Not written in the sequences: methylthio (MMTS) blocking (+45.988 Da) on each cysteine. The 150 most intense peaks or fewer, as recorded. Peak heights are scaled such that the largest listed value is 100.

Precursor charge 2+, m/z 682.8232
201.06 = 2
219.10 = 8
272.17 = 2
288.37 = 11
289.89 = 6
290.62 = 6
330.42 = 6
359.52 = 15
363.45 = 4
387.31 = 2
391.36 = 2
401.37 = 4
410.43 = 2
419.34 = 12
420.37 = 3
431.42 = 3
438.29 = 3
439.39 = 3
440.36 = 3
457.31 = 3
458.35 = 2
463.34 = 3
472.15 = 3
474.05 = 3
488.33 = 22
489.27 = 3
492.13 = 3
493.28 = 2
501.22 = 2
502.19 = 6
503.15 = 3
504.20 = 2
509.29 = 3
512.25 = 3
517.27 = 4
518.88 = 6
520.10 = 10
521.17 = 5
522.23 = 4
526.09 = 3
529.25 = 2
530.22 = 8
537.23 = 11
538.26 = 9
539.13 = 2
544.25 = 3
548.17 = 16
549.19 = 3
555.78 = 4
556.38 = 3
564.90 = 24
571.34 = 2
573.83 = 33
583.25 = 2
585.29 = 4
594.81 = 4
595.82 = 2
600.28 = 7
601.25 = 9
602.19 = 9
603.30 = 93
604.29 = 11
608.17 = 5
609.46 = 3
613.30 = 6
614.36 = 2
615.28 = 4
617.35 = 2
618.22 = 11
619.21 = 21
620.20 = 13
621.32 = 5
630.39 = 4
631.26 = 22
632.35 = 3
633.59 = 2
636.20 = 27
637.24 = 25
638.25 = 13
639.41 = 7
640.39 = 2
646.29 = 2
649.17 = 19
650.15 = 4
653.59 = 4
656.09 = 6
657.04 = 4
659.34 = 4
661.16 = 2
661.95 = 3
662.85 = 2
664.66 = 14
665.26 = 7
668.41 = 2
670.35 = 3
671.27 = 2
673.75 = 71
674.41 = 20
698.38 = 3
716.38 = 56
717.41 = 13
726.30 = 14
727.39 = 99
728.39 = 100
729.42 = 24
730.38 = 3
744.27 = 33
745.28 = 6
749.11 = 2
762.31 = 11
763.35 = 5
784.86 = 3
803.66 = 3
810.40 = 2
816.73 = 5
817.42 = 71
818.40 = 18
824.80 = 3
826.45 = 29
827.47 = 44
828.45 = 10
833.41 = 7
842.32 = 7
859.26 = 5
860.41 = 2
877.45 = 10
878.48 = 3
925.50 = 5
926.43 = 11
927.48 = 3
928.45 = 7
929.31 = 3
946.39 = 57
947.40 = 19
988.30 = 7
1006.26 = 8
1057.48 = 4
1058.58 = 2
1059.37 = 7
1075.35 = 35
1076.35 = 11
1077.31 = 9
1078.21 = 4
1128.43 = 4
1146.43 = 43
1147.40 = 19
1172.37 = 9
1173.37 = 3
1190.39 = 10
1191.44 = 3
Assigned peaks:
- b2-H2O, 201.06
- b2, 219.10
- y4, 488.33
- y4 13C, 489.27
- a5, 520.10
- b5-H2O, 530.22
- b5, 548.17
- b5 13C, 549.19
- y10-H2O++, 564.90
- y10++, 573.83
- y5-H2O, 585.29
- y5, 603.30
- y5 13C, 604.29
- b6-H2O, 631.26
- b6-H2O 13C, 632.35
- b6, 649.17
- b6 13C, 650.15
- precursor-H2O++, 673.75
- y6-H2O, 698.38
- y6, 716.38
- y6 13C, 717.41
- b7-H2O, 744.27
- b7-H2O 13C, 745.28
- b7, 762.31
- b7 13C, 763.35
- y7, 817.42
- y7 13C, 818.40
- b8-H2O, 859.26
- b8-H2O 13C, 860.41
- b8, 877.45
- b8 13C, 878.48
- y8-H2O, 928.45
- y8-H2O 13C, 929.31
- y8, 946.39
- y8 13C, 947.40
- b9-H2O, 988.30
- b9, 1006.26
- y9-H2O, 1057.48
- y9-H2O 13C, 1058.58
- b10-H2O, 1059.37
- y9, 1075.35
- y9 13C, 1076.35
- y10, 1146.43
- y10 13C, 1147.40
- b11-H2O, 1172.37
- b11-H2O 13C, 1173.37
- b11, 1190.39
- b11 13C, 1191.44
First choice: SMAEETIDEALR
P(correct): 99%
Elemental formula: C55H93N15O23S | Monoisotopic mass: 1363.6289 Da | Precursor mass error: +2.1 ppm | Share of listed intensity explained: 50% | Bonds covered: 9 of 11 | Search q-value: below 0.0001 | Protein: Glycerol-3-phosphate dehydrogenase (BEMITA_LOCUS6908, A0A9P0F3C6) | Location: 434-445 | Neutral mass: 1363.632 Da | Stretches of unproven order: S1-M2, A10-L11

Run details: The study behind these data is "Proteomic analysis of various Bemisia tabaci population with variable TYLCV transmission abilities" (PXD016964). Sampled organism(s): Bemisia tabaci. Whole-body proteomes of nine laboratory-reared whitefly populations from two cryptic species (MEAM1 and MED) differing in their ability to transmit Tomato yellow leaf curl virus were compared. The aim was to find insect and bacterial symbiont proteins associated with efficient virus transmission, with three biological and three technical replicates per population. Protease: trypsin. Note that the instrument was LTQ Orbitrap Velos. Fragment tolerance: 0.5 m/z.